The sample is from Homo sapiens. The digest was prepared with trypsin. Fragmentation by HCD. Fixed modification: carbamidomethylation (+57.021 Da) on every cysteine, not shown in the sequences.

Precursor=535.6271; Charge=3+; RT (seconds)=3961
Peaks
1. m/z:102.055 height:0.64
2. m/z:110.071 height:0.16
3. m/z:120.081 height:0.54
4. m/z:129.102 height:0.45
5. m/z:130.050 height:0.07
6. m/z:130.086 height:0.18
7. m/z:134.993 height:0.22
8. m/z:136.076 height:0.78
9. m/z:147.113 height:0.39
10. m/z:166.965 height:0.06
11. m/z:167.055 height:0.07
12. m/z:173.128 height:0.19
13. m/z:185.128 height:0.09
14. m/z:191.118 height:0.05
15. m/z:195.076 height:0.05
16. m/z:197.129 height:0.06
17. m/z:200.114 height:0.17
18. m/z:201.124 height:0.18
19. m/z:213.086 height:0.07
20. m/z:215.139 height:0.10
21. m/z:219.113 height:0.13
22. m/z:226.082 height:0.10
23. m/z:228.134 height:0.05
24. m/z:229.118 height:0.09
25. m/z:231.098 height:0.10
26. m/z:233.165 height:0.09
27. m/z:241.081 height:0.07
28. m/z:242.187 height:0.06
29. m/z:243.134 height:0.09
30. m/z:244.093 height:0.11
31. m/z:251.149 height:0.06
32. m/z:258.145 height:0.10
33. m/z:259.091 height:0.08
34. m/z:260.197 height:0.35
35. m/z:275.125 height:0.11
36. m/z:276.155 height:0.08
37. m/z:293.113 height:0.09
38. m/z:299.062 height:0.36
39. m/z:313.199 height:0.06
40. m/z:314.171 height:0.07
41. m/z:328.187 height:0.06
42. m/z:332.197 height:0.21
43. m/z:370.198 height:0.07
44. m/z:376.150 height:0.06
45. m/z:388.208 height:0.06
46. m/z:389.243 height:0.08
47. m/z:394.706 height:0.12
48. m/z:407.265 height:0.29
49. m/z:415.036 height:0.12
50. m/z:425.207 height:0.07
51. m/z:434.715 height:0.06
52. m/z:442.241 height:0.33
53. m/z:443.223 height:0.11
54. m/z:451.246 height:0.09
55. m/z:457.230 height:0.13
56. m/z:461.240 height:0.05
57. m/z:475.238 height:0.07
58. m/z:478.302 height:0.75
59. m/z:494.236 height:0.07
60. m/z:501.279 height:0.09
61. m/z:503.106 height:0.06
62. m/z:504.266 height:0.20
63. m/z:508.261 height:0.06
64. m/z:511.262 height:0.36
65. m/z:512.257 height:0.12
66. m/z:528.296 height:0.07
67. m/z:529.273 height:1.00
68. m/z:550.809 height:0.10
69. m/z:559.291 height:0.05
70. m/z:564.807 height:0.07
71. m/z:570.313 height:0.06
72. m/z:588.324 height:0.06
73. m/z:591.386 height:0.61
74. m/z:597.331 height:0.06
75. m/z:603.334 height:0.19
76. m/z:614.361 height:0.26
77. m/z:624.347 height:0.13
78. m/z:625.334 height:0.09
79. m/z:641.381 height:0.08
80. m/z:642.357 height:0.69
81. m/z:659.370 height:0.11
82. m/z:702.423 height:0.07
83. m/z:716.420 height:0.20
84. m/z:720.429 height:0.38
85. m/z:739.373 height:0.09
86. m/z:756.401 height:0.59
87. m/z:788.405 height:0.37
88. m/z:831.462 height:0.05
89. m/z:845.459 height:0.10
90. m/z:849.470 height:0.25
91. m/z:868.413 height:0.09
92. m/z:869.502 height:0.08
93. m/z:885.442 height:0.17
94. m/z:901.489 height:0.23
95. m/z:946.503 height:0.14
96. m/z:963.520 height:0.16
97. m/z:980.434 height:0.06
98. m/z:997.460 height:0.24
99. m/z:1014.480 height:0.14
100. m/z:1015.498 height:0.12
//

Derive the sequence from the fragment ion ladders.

The precursor's neutral mass is 1603.859 Da, given m/z 535.6271 and charge 3+.

y ladder as read from the C-terminus, with water plus a proton (19.018) as the base:
y1 147.113: +128.095 = K
y2 260.197: +113.084 = L/I
y3 407.265: +147.068 = F
y4 478.302: +71.037 = A
y5 591.386: +113.084 = L/I
y6 720.429: +129.043 = E
y7 849.470: +129.041 = E
y8 963.520: +114.050 = N
Mass difference, last y ion to MH+: 641.35 = an unresolved gap

Start at 1.007 (a proton) and follow the b series from the N-terminus:
b? 200.114: +199.107 = a gap (could be A + Q, in either order)
b? 313.199: +113.085 = L/I
b? 442.241: +129.042 = E
b? 529.273: +87.032 = S
b? 642.357: +113.084 = L/I
b? 756.401: +114.044 = N
b? 885.442: +129.041 = E
b? 1014.480: +129.038 = E

The steps fix [gap 199.107]LESLNEELAFLK, where a mass stands for residues that they leave open. Mass does not tell L from I, so L stands for either.

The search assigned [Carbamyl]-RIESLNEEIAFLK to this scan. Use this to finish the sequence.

199.107: [Carbamyl]-R, 199.107 by calculation
Its calculated mass is 1603.857 Da, and the precursor gives 1603.859.

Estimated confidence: 99%
Assigned peaks: 102.055: imm E, 120.081: imm F, 129.102: y1-H2O, 130.086: y1-NH3, 147.113: y1, 173.128: internal SL-CO, 185.128: internal IA, 191.118: internal AF-CO, 200.114: b1, 201.124: internal SL, 215.139: internal IE-CO, 219.113: internal AF, 226.082: internal NE-H2O, 228.134: internal LN, 231.098: internal EE-CO, 241.081: internal EE-H2O, 242.187: y2-H2O, 243.134: internal IE, 244.093: internal NE, 259.091: internal EE, 260.197: y2, 313.199: b2, 314.171: internal EIA, 332.197: internal IAF, 407.265: y3, 434.715: b7-NH3^2, 442.241: b3, 443.223: b7^2, 461.240: internal EIAF, 478.302: y4, 501.279: a4, 511.262: b4-H2O, 529.273: b4, 591.386: y5, 614.361: a5, 624.347: b5-H2O, 625.334: b5-NH3, 642.357: b5, 702.423: y6-H2O, 720.429: y6, 739.373: b6-NH3, 756.401: b6, 831.462: y7-H2O, 849.470: y7, 868.413: b7-NH3, 885.442: b7, 963.520: y8, 997.460: b8-NH3, 1014.480: b8